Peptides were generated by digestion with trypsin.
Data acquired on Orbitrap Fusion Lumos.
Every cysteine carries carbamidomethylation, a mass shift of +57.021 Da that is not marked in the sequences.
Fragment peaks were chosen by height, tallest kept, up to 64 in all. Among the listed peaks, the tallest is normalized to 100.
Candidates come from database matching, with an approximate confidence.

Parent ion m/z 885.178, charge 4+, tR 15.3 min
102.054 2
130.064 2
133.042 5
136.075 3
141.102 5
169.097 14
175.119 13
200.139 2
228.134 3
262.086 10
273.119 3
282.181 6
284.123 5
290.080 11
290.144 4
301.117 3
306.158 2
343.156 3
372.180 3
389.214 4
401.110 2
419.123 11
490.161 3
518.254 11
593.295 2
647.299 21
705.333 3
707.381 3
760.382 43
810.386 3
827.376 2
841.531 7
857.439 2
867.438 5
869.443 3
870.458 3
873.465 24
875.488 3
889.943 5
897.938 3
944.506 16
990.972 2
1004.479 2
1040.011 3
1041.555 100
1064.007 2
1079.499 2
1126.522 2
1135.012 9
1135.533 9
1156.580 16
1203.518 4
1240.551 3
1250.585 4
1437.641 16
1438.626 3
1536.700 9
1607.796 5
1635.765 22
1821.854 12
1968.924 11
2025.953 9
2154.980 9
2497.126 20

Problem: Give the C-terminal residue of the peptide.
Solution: Arginine (R).

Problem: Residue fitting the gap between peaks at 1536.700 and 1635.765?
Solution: Difference 99.065, in line with valine (V) (residue mass 99.068).

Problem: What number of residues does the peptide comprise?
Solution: 31 amino acid residues.

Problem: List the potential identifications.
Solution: CEEAGCGGLLRPHVVWFGENLDPAILEEVDR
Assignment confidence: 99%

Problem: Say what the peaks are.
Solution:
- 102.054: imm(E)
- 133.042: a1
- 141.102: PA-CO internal
- 169.097: PA internal
- 175.119: y1
- 200.139: NL-CO internal
- 228.134: NL internal
- 262.086: a2
- 273.119: y2-NH3
- 282.181: PAI internal
- 284.123: DPA internal
- 290.080: b2
- 290.144: y2
- 372.180: y6-NH3²⁺
- 389.214: y3
- 401.110: b3-H2O
- 419.123: b3
- 490.161: b4
- 518.254: y4
- 647.299: y5
- 760.382: y6
- 873.465: y7
- 944.506: y8
- 1004.479: b18-H2O²⁺
- 1041.555: y9
- 1135.012: b20²⁺
- 1156.580: y10
- 1203.518: b11
- 1240.551: b22-NH3²⁺
- 1437.641: b13
- 1536.700: b14
- 1635.765: b15
- 1821.854: b16
- 1968.924: b17
- 2025.953: b18
- 2154.980: b19
- 2497.126: b22

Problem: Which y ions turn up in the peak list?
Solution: y1, y2, y3, y4, y5, y6, y7, y8, y9 and y10.

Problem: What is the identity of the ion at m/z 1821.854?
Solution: Peak m/z 1821.854 -> b16: the first 16 residues (CEEAGCGGLLRPHVVW), charge 1+.